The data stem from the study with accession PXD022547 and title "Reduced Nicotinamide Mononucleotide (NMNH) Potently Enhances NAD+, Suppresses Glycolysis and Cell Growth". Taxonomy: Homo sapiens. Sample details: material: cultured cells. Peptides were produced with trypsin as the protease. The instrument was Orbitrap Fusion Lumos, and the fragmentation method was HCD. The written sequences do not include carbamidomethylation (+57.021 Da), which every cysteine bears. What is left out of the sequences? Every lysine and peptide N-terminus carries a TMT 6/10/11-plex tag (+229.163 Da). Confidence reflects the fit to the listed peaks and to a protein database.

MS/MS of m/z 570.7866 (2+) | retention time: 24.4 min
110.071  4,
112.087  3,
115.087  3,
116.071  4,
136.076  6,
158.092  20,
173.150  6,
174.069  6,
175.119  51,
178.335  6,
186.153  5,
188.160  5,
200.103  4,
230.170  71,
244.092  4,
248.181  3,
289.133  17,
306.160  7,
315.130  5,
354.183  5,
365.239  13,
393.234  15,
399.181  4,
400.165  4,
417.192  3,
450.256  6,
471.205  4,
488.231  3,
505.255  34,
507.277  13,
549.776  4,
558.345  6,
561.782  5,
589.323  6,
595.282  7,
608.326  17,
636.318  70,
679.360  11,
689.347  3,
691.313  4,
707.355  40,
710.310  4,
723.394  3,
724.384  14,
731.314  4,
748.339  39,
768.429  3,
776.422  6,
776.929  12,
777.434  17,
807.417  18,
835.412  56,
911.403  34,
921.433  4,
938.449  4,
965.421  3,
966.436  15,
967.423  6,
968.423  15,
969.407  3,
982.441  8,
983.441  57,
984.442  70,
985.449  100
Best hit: YGGEAQMR
Estimated confidence: almost certain
Modified residues: only the fixed ones
Calculated mass: 1139.5596 Da
Intensity explained: 54%
Observed mass: 1139.559 Da
Residues whose order the peaks leave open: none
Peak labels:
110.071  4 n/a,
112.087  3 immonium R-NH3,
115.087  3 n/a,
116.071  4 n/a,
136.076  6 immonium Y,
158.092  20 y1-NH3,
173.150  6 n/a,
174.069  6 n/a,
175.119  51 y1,
178.335  6 n/a,
186.153  5 n/a,
188.160  5 n/a,
200.103  4 int(AQ),
230.170  71 intact tag,
244.092  4 int(GGE),
248.181  3 n/a,
289.133  17 y2-NH3,
306.160  7 y2,
315.130  5 int(GGEA),
354.183  5 n/a,
365.239  13 a1,
393.234  15 b1,
399.181  4 n/a,
400.165  4 n/a,
417.192  3 y3-NH3,
450.256  6 b2,
471.205  4 n/a,
488.231  3 y4-NH3,
505.255  34 y4,
507.277  13 b3,
549.776  4 n/a,
558.345  6 n/a,
561.782  5 parent-H2O++,
589.323  6 n/a,
595.282  7 n/a,
608.326  17 a4,
636.318  70 b4,
679.360  11 a5,
689.347  3 b5-H2O,
691.313  4 y6,
707.355  40 b5,
710.310  4 n/a,
723.394  3 n/a,
724.384  14 n/a,
731.314  4 y7-NH3,
748.339  39 y7,
768.429  3 n/a,
776.422  6 n/a,
776.929  12 n/a,
777.434  17 n/a,
807.417  18 a6,
835.412  56 b6,
911.403  34 n/a,
921.433  4 n/a,
938.449  4 n/a,
965.421  3 n/a,
966.436  15 n/a,
967.423  6 n/a,
968.423  15 n/a,
969.407  3 n/a,
982.441  8 n/a,
983.441  57 n/a,
984.442  70 n/a,
985.449  100 n/a